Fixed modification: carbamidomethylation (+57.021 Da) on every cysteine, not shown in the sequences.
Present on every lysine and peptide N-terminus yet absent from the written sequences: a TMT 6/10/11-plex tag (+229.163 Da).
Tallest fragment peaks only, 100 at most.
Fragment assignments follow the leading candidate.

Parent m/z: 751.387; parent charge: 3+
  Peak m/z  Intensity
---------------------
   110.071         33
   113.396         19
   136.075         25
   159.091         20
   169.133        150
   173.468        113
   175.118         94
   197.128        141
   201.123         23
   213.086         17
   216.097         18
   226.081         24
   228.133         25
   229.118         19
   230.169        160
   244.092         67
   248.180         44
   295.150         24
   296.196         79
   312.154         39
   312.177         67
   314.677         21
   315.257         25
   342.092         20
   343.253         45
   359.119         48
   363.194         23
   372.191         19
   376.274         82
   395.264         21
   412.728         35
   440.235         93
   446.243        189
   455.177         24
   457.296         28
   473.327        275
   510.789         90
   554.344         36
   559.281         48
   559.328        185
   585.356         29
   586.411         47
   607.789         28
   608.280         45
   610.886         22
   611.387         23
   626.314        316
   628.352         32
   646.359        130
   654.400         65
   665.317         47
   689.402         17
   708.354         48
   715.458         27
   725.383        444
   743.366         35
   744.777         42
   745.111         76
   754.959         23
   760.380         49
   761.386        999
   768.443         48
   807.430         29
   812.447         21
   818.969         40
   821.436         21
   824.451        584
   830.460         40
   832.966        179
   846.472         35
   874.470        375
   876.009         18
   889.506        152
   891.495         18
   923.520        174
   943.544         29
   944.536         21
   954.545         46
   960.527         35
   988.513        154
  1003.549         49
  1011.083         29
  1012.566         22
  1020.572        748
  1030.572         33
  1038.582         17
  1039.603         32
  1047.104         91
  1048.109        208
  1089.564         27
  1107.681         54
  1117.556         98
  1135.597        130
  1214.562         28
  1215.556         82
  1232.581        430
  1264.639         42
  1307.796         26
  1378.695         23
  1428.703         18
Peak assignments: 175.118 (y1 +R) | 312.177 (y2 +H) | 440.235 (y3 +Q) | 626.314 (y4 +W) | 725.383 (y5 +V) | 363.194 (y5++) | 824.451 (y6 +V) | 412.728 (y6++) | 923.520 (y7 +V) | 1020.572 (y8 +P) | 510.789 (y8++) | 1135.597 (y9 +D) | 1264.639 (y10 +E) | 1378.695 (y11 +N) | 446.243 (b2 +TD) | 559.328 (b3 +I) | 646.359 (b4 +S) | 761.386 (b5 +D) | 874.470 (b6 +L) | 988.513 (b7 +N) | 1117.556 (b8 +E) | 1232.581 (b9 +D) | 1428.703 (b11 +PV) | 295.150 (y2-NH3) | 708.354 (y5-NH3) | 807.430 (y6-NH3) | 1003.549 (y8-NH3) | 628.352 (b4-H2O) | 1214.562 (b9-H2O) | 1215.556 (b9-NH3) | 846.472 (a6) | 1089.564 (a8) | 169.133 (internal PV-CO) | 197.128 (internal PV) | 201.123 (internal IS) | 213.086 (internal DP) | 216.097 (internal NE-CO) | 226.081 (internal NE-H2O) | 228.133 (internal LN) | 229.118 (internal DI) | 244.092 (internal NE) | 296.196 (internal PVV) | 312.154 (internal DPV) | 359.119 (internal NED) | 395.264 (internal PVVV) | 110.071 (imm H) | 159.091 (imm W) | 230.169 (whole tag)
Sequence: TDISDLNEDPVVVWQHR
Confidence in the match: 99%
Modified residues: only the fixed ones
Elemental formula: C96[13C]4H155N26[15N]O32
Calculated mass: 2251.1436 Da
Protein match: Acyl-CoA desaturase (CTHT_0029500, G0S862)
Species: Chaetomium thermophilum
Precursor neutral mass: 2251.139 Da
Stretches of unproven order: T1-D2

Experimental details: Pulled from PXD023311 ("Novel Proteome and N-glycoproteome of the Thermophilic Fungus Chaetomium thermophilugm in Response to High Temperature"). Organism(s): Thermochaetoides thermophila. Conditions of this sample: strain: CGMCC 3.17990; material: mycelium; medium: CCM medium; time: 3 days growth; temperature: 30, 50 and 55 °C mixed in one TMT set; fraction: 8. Protease used: trypsin. Peptides were fragmented with HCD and the spectra were recorded on Q Exactive Plus.